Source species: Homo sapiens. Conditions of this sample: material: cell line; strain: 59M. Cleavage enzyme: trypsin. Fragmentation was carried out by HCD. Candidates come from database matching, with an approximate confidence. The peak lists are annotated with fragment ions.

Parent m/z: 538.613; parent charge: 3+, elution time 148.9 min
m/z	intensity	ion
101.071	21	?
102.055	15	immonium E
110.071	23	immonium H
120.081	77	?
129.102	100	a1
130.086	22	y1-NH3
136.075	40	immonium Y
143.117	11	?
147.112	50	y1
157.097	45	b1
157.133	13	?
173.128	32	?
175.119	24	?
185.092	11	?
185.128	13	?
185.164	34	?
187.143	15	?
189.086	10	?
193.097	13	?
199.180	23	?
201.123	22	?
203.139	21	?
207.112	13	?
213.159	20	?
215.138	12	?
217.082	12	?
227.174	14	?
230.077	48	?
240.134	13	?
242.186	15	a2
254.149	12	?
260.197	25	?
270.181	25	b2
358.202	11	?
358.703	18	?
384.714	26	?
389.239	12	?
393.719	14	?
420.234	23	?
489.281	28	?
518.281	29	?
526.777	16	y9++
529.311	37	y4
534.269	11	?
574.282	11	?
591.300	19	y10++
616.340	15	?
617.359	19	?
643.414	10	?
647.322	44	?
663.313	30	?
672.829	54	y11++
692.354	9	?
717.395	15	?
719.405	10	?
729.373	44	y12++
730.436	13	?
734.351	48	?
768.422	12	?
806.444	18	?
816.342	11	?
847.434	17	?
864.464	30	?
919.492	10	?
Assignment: [Carbamyl]-ILYEGTHLDPERK
ID confidence: 99%
Formula: C71H112N20O23; Cleavages seen: 6 of 12; Source protein: Cytochrome c oxidase assembly protein COX20, mitochondrial (COX20, Q5RI15); Residues: 99-111; Observed mass: 1612.817 Da; Residues whose order the peaks leave open: G5-D9, P10-R12